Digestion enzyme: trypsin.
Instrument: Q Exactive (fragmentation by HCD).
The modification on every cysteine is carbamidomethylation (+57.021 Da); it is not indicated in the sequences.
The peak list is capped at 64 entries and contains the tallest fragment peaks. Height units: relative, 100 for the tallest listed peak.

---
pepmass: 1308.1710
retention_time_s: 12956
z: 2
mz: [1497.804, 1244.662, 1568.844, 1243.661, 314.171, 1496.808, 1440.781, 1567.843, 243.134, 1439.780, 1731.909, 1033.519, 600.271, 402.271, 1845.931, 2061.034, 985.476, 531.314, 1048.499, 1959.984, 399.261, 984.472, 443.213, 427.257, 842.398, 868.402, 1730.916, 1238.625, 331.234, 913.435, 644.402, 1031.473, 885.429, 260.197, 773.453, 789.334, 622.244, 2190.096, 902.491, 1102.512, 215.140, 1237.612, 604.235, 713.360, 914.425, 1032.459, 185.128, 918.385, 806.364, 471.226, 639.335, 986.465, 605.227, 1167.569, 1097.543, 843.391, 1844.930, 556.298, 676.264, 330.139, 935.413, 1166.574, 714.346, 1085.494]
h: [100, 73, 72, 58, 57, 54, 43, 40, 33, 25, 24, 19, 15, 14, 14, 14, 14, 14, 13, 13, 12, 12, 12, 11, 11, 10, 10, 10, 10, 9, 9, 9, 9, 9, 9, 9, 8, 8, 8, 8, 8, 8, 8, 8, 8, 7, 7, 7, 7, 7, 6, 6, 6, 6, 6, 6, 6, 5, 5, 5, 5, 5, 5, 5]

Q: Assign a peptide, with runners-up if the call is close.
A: LEAIETNNYAGPVPIMEEIEAAIK (0.99)

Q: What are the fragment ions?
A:
m/z 185.13: int. AI
m/z 215.14: a2
m/z 243.13: b2
m/z 260.20: y2
m/z 314.17: b3
m/z 330.14: int. TNN
m/z 331.23: y3
m/z 399.26: a4
m/z 402.27: y4
m/z 427.26: b4
m/z 443.21: int. EAIE
m/z 471.23: int. PIME
m/z 531.31: y5
m/z 556.30: b5
m/z 600.27: int. PIMEE
m/z 639.34: b6-H2O
m/z 644.40: y6
m/z 773.45: y7
m/z 868.40: b8-NH3
m/z 885.43: b8
m/z 902.49: y8
m/z 1031.47: b9-NH3
m/z 1033.52: y9
m/z 1048.50: b9
m/z 1102.51: b10-NH3
m/z 1243.66: y11
m/z 1244.66: y11 M+1
m/z 1439.78: y13
m/z 1440.78: y13 M+1
m/z 1496.81: y14
m/z 1567.84: y15
m/z 1568.84: y15 M+1
m/z 1730.92: y16
m/z 1844.93: y17

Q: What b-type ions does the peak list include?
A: b2, b3, b4, b5, b8 and b9.

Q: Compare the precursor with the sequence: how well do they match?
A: With a calculated m/z of 1308.1673, the error comes to +2.8 ppm.